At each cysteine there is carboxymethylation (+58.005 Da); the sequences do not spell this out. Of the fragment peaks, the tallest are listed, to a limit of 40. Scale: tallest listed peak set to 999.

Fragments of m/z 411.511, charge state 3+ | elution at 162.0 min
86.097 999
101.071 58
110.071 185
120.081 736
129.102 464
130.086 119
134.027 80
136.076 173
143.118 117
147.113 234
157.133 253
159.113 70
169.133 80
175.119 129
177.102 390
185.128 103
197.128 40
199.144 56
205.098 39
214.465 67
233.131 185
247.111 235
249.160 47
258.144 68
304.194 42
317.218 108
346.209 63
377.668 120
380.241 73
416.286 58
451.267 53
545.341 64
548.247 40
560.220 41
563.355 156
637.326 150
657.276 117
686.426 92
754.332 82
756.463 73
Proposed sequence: GFCLPPHCSR
Confidence in the match: 99%
Calculated monoisotopic mass: 1231.5114 Da; Matched intensity: 45%; Cleavages seen: 5 of 9; Measured neutral mass: 1231.511 Da; Residues whose order the peaks leave open: G1-F2, C3-L4, H7-S9
Assignments: {"imm(L/I)": 86.097, "imm(H)": 110.071, "imm(F)": 120.081, "y1": 175.119, "a2": 177.102, "b2": 205.098, "y6 2+": 377.668, "y4": 560.220, "y5": 657.276, "y6": 754.332}

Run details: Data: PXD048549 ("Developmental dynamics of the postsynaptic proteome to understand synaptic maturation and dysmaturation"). Species listed for the study: Callithrix jacchus and Mus musculus. Sample conditions: health: normal; time: adult; extract: postsynaptic density fraction. Proteolytic enzyme: trypsin. Instrument = Q Exactive HF-X; fragmentation = HCD.